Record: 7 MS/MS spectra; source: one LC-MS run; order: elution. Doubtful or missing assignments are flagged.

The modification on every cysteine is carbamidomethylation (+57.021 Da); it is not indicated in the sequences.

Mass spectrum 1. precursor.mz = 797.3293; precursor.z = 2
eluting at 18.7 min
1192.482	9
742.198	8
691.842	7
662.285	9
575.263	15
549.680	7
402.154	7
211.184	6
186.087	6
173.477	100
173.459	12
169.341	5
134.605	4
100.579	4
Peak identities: 575.263 [y5], 1192.482 [y11], 402.154 [b4]
Candidates, best first:
#1 SENADTENASPSDEK, probability 60%
#2 none of these, probability 40%

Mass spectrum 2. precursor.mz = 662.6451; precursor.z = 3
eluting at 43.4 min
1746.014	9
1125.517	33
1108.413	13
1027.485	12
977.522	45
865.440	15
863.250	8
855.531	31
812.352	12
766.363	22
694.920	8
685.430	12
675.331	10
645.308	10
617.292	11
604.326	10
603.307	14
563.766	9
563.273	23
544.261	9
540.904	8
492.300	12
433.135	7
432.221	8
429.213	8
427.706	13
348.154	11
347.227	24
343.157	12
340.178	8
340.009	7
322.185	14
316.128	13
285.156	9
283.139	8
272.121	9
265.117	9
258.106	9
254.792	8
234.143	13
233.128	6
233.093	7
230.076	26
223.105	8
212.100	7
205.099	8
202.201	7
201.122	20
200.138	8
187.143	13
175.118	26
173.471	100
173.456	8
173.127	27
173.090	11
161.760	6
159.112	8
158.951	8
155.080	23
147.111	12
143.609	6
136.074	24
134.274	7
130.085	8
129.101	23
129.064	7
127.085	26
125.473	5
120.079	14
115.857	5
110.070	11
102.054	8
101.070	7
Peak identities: no ion series assigned
Candidates, best first: unidentified

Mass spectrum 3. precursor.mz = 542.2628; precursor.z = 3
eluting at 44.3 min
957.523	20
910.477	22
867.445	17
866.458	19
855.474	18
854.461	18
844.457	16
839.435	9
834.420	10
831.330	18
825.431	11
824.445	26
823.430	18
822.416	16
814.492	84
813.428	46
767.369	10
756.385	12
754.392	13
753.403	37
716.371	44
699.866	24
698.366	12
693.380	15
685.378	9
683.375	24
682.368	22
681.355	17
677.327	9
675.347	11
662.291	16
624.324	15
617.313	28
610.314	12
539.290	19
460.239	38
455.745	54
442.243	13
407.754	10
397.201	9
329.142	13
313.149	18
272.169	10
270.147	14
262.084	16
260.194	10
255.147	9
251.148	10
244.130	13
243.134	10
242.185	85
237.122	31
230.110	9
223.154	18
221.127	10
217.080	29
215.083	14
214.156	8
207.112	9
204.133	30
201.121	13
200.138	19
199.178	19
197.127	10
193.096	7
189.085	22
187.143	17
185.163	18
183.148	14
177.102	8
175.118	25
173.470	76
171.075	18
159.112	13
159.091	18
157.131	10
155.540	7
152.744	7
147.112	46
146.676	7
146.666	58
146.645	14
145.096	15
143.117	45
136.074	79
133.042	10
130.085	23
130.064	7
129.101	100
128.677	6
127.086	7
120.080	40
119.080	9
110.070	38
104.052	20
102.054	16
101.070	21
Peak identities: 129.101 [y1-H2O], 136.074 [imm. Y], 147.112 [y1], 204.133 [y2], 130.085 [y1-NH3], 831.330 [b7], 171.075 [b3-H2O 2+], 681.355 [y6], 102.054 [imm. E], 244.130 [b2], 610.314 [y5]
Candidates, best first:
#1 KDDIDEDIAKYDGK, probability 55%
#2 none of these, probability 45%

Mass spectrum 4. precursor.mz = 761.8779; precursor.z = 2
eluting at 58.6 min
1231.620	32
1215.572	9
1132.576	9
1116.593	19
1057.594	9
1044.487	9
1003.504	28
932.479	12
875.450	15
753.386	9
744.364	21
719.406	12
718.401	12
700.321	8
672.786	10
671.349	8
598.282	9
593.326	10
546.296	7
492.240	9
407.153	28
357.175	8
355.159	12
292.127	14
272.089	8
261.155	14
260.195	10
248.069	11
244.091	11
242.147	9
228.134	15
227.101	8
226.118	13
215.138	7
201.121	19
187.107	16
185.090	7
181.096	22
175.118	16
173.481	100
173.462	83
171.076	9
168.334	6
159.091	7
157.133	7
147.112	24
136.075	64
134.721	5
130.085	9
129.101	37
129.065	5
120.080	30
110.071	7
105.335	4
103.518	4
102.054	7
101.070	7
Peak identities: 136.075 [imm. Y], 1231.620 [y11], 407.153 [b3], 1003.504 [y9], 1116.593 [y10], 175.118 [y1], 875.450 [y8], 292.127 [b2], 357.175 [internal QDL], 546.296 [y5], 101.070 [imm. Q]
Candidates, best first:
#1 YQDLQDTLTAAQR, probability 95%

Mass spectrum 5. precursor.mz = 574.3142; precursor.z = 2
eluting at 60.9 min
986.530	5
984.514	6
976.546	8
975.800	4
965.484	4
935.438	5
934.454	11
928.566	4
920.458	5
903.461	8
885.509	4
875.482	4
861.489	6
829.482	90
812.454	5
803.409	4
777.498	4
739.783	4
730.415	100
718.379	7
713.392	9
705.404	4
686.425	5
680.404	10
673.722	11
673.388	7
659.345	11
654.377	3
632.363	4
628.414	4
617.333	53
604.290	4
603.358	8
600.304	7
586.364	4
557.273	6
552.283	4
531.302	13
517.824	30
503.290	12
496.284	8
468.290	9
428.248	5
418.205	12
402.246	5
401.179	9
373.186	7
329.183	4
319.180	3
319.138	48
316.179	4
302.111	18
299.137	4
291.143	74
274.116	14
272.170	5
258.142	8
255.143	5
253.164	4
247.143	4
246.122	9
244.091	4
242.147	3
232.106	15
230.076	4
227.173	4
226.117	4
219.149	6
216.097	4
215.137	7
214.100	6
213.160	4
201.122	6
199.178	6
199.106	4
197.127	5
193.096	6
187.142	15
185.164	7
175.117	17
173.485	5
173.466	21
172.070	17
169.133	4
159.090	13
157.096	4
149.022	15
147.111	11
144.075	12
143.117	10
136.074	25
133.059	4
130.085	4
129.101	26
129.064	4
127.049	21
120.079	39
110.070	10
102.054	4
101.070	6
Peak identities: no ion series assigned
Candidates, best first: no reliable match

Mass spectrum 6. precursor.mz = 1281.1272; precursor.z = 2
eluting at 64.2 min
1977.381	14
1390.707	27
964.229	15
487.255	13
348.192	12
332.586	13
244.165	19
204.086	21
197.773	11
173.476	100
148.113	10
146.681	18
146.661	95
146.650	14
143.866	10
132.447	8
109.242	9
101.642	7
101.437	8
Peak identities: no ion series assigned
Candidates, best first: not identified

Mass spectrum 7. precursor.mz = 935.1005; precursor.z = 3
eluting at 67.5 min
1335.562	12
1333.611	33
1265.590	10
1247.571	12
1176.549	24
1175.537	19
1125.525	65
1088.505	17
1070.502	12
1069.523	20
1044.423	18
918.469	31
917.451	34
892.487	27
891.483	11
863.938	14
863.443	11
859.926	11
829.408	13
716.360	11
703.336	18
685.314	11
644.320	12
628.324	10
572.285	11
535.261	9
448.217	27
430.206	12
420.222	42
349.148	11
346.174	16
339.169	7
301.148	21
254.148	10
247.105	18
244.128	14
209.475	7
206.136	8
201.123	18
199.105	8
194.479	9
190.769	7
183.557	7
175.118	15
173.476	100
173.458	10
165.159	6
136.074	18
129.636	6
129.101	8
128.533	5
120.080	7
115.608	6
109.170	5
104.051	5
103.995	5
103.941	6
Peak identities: no ion series assigned
Candidates, best first: none found

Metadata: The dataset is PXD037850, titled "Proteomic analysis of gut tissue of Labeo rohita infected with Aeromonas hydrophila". The biological source of the sample is Labeo rohita. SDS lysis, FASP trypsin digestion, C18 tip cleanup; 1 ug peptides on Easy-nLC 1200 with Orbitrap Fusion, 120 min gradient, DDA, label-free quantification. The sample: material: intestine tissue; treatment: vehicle (PBS injection); time: 48 hours post infection. Peptides were produced with trypsin as the protease. Fragmentation was carried out by HCD, with Orbitrap Fusion as the instrument.